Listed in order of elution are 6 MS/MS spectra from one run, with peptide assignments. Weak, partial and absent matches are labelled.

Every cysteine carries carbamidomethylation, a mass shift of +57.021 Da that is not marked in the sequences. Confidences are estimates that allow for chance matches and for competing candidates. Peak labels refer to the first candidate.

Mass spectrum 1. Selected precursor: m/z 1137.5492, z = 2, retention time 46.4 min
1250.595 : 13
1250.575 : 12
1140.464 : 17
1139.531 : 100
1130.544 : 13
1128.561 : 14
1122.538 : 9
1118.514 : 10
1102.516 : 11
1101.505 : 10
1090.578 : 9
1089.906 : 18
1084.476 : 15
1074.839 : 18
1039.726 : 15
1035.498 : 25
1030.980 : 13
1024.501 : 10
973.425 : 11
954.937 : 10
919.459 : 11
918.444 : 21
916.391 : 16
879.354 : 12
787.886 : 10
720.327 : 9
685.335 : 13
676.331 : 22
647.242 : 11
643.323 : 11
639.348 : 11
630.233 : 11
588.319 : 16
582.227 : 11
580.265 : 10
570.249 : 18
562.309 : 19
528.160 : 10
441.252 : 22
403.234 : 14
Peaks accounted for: 403.234 -> y3 +EVR; 676.331 -> y6 +DGT; 918.444 -> y8 +LE; 441.252 -> b4; 973.425 -> b9; 1101.505 -> b10 +Q; 1084.476 -> b10-NH3; 1128.561 -> p-H2O 2+; 1102.516 -> b10 13C
Proposed sequence: VQVNSEGCVQGVVLEDGTEVR
Certainty: 0.90
Theoretical neutral mass: 2273.0958 Da; Intensity explained: 22%; Taxon: Homo sapiens; Observed mass: 2273.084 Da

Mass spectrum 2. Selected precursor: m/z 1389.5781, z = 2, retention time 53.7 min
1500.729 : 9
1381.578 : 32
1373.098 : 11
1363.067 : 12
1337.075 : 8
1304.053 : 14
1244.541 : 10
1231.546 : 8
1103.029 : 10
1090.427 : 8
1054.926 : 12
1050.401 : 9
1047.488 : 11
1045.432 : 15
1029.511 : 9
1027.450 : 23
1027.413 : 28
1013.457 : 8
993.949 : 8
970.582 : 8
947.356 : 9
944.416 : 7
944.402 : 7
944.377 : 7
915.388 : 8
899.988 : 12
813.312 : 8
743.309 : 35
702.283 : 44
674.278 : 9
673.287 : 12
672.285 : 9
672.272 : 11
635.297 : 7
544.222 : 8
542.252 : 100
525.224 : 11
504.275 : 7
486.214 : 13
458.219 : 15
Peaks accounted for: 542.252 -> y6; 702.283 -> y7 +C; 1090.427 -> y10 +EMQ; 486.214 -> b5; 672.285 -> b7 +GE; 743.309 -> b8 +A; 944.402 -> b11 +GGS; 1045.432 -> b12 +T; 813.312 -> y8-NH3; 944.377 -> y9-NH3; 525.224 -> b6-H2O; 1027.450 -> b12-H2O; 458.219 -> a5
Proposed sequence: DGAELGEAGGSTPNTVTMEMQCPPGNAS
Certainty: 0.90
Theoretical neutral mass: 2777.1579 Da; Intensity explained: 50%; Taxon: Homo sapiens; Observed mass: 2777.142 Da

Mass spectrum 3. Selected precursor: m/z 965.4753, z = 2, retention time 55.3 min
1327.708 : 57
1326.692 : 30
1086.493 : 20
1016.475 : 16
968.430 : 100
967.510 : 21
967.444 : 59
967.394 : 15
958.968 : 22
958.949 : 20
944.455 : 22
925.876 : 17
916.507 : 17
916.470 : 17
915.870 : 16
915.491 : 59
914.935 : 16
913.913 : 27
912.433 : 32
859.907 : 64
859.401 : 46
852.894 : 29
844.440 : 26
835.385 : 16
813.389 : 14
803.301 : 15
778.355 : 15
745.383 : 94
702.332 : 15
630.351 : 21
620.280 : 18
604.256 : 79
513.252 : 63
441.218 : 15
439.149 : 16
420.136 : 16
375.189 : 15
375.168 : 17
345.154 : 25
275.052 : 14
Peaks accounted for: 630.351 -> y5; 745.383 -> y6 +D; 844.440 -> y7 +V; 915.491 -> y8 +A; 1326.692 -> y12; 859.401 -> y15 2+ +CCA; 604.256 -> b5; 1086.493 -> b10; 859.907 -> y15 2+ 13C
Proposed sequence: VLCCAPSNIAVDNLVER
Certainty: 0.90
Theoretical neutral mass: 1928.9448 Da; Intensity explained: 36%; Taxon: Homo sapiens; Observed mass: 1928.936 Da

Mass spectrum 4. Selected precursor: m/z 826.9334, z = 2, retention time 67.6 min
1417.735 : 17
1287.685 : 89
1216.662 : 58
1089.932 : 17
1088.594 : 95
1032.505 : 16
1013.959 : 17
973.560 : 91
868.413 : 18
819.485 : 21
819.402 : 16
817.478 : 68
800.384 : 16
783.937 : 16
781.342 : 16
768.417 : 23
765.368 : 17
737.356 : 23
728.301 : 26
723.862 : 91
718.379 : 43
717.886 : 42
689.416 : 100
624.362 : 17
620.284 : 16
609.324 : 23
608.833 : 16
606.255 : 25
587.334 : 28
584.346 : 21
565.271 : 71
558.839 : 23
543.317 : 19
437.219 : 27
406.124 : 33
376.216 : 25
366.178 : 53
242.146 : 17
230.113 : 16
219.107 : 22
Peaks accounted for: 376.216 -> y3 +TQK; 689.416 -> y6 +SLL; 817.478 -> y7 +Q; 973.560 -> y9 +GV; 1088.594 -> y10 +D; 1216.662 -> y11 +Q; 608.833 -> y11 2+; 1287.685 -> y12 +A; 717.886 -> y13 2+ +F; 366.178 -> b3 +AFF; 437.219 -> b4 +A; 565.271 -> b5 +Q; 1417.735 -> y13-NH3; 230.113 -> int. TQ
Proposed sequence: AFFAQDGVQSLLTQK
Certainty: 0.99
Theoretical neutral mass: 1651.8570 Da; Intensity explained: 55%; Taxon: Homo sapiens; Observed mass: 1651.852 Da

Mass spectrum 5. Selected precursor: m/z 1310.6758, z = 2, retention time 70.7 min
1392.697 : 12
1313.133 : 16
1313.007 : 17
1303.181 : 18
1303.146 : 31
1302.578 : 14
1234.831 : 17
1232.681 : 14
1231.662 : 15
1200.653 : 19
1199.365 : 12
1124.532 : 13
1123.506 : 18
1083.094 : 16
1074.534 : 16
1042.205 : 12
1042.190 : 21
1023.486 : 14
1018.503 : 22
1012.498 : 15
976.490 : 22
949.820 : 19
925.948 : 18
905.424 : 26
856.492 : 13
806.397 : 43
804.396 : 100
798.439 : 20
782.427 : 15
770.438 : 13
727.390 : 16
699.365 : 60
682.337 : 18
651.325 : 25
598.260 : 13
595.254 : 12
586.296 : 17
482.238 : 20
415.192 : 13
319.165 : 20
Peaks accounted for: 482.238 -> y4; 804.396 -> y8; 976.490 -> y10 +AT; 699.365 -> b7; 798.439 -> b8 +V; 1018.503 -> b10 +GY; 682.337 -> b7-NH3; 770.438 -> a8; 415.192 -> int. GTQQ
Proposed sequence: VDGNSLIVGYVIGTQQATPGPAYSGR
Certainty: 0.60
Next best: another sequence or form (prob. 0.40)
Observed mass: 2619.337 Da

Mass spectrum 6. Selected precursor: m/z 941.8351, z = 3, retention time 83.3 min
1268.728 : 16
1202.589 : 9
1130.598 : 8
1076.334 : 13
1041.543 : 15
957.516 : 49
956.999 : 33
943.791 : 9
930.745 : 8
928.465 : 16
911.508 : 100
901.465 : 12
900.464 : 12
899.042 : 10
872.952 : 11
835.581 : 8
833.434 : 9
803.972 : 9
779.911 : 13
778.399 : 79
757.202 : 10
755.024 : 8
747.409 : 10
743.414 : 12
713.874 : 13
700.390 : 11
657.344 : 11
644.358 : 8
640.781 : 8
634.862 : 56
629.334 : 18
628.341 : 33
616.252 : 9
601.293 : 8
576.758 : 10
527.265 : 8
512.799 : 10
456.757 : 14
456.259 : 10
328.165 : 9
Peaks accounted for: 644.358 -> y5; 743.414 -> y6 +V; 911.508 -> y8 +PA; 456.259 -> y8 2+; 512.799 -> y9 2+ +L; 1268.728 -> y11 +PF; 634.862 -> y11 2+; 628.341 -> b5; 657.344 -> b12 2+; 713.874 -> b13 2+ +L; 778.399 -> b14 2+ +E; 900.464 -> b16 2+ +PF; 956.999 -> b17 2+ +L; 747.409 -> y13-NH3 2+; 1041.543 -> y19-NH3 2+; 527.265 -> b10-H2O 2+
Proposed sequence: YHTLIPTTGSEILEPFLPAVQMPIR
Certainty: 0.90
Theoretical neutral mass: 2822.5041 Da; Intensity explained: 59%; Taxon: Homo sapiens; Observed mass: 2822.483 Da

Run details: The sample was prepared from Homo sapiens. Recorded for this sample: material: esophagogastric junction tissue. Protease used: trypsin. Acquisition was done on autoflex.